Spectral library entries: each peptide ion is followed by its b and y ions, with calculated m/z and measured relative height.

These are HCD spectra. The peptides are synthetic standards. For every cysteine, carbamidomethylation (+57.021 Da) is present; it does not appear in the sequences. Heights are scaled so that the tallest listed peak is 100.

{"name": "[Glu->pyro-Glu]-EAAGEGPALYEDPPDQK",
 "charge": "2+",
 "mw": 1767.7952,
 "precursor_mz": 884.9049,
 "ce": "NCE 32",
 "productMz": [147.113,254.114,275.171,311.135,390.198,440.178,487.251,497.199,584.304,594.252,636.809,665.289,699.331,828.373,991.437,1104.521,1272.611,1329.632],
 "abundance": [3,5,6,8,2,6,8,13,100,7,1,8,3,4,11,4,3,3],
 "ann": ["y1","b3","y2","b4","y3","b5","y4","b6","y5","b7","y11 2+","b8","y6","y7","y8","y9","y11","y12"]}

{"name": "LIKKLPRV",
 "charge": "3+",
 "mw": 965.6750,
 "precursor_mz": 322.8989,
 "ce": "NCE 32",
 "productMz": [118.086,186.124,242.186,274.187,306.713,370.761,371.240,427.303,483.365,484.324,612.419,740.514],
 "abundance": [32,7,9,4,4,20,66,5,8,48,100,13],
 "ann": ["y1","y3 2+","b4 2+","y2","y5 2+","y6 2+","y3","y7 2+","b4","y4","y5","y6"]}

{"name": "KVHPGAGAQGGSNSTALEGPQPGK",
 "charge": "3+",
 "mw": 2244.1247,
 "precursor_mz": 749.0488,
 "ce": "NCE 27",
 "productMz": [147.113,204.134,228.171,301.187,365.230,413.227,423.733,429.246,452.243,480.754,499.269,519.304,524.270,526.298,581.292,583.320,590.341,624.808,647.362,675.331,700.344,710.850,712.362,718.399,764.374,767.392,825.446,831.913,846.458,860.424,896.484,903.480,908.950,940.958,960.501,972.980,997.531,1009.488,1047.533,1059.022,1084.563,1161.576,1198.606,1248.608,1285.638,1342.660,1399.681,1420.693,1533.777],
 "abundance": [4,7,3,100,41,3,8,1,5,7,1,1,12,14,24,61,3,30,1,25,1,45,51,9,3,33,46,33,13,9,43,5,3,34,8,36,28,3,5,1,21,7,8,3,4,3,7,3,1],
 "ann": ["y1","y2","b2","y3","b3","y8 2+","b9 2+","y4","b10 2+","b11 2+","y10 2+","b5","b12 2+","y5","b13 2+","y6","b6","b14 2+","b7","b15 2+","y15 2+","b16 2+","y7","b8","y16 2+","b17 2+","y8","b18 2+","b9","b19 2+","y9","b10","b20 2+","y21 2+","b11","b21 2+","y10","y22 2+","b12","y23 2+","y11","b13","y12","b14","y13","y14","y15","b16","b17"]}

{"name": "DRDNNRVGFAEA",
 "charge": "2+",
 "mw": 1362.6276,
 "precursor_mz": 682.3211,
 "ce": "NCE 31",
 "productMz": [219.098,272.135,386.178,387.162,435.712,537.757,573.276,624.808,637.797,977.480,1074.508,1092.507],
 "abundance": [3,6,5,15,3,3,5,100,30,16,4,8],
 "ann": ["y2","b2","b6 2+","b3","b7 2+","b9 2+","b10 2+","y11 2+","b11 2+","y9","b9","y10"]}

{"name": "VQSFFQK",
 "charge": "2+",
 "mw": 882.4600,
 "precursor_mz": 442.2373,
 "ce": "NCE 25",
 "productMz": [147.113,228.134,275.171,315.166,392.703,422.240,569.308,656.340,784.399],
 "abundance": [5,30,6,3,6,10,7,100,21],
 "ann": ["y1","b2","y2","b3","y6 2+","y3","y4","y5","y6"]}

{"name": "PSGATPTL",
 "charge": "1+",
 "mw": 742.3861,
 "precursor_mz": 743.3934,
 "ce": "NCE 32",
 "productMz": [185.092,233.150,242.114,313.151,330.202,414.198,431.250,511.251,612.299,646.341],
 "abundance": [18,16,23,59,100,77,30,9,7,2],
 "ann": ["b2","y2","b3","b4","y3","b5","y4","b6","b7","y7"]}

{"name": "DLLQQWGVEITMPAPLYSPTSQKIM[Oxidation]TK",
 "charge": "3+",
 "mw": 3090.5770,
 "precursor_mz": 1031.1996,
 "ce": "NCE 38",
 "productMz": [147.113,229.118,248.160,342.202,395.196,470.261,508.280,525.287,568.803,598.320,636.375,650.334,755.403,764.433,784.399,839.448,841.420,851.466,940.489,952.513,1049.566,1069.531,1136.598,1283.663,1299.661,1412.745,1509.798,1511.756,1677.888],
 "abundance": [9,100,8,36,16,14,15,9,5,14,12,7,7,3,8,7,6,7,3,5,26,3,18,6,11,5,8,3,6],
 "ann": ["y1","b2","y2","b3","y3","b4","y4","y9 2+","y10 2+","b5","y5","y11 2+","y13 2+","y6","b6","y15 2+","b7","y7","b8","y8","y9","b9","y10","b11","y11","y12","y13","b13","y15"]}